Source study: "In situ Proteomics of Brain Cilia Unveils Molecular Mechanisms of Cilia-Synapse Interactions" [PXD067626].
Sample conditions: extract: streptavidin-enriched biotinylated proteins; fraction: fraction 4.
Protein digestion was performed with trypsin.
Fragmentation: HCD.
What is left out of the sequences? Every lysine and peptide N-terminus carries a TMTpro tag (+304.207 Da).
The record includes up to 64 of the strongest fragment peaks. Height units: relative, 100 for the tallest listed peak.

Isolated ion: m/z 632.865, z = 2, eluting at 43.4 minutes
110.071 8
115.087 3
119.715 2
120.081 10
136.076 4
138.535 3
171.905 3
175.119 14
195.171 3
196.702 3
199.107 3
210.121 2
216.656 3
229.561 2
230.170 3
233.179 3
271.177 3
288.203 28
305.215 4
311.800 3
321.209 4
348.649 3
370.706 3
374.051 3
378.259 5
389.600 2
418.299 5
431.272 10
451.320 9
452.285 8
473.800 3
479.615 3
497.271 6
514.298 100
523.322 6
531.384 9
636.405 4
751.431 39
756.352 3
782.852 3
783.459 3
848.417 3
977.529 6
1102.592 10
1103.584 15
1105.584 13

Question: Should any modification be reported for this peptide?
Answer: None.

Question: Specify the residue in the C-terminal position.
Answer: Arginine [R].

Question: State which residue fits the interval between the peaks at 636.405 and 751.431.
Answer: The spacing comes out at 115.026. That corresponds to aspartate (D), residue mass 115.027.

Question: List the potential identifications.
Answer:
  FAIDPELR (confidence 95%)

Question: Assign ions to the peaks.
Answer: {"175.12": "y1", "288.20": "y2", "514.30": "y4", "452.29": "b1", "523.32": "b2", "636.41": "b3", "751.43": "b4", "977.53": "b6", "271.18": "y2-NH3", "497.27": "y4-NH3", "120.08": "imm F", "305.22": "intact tag"}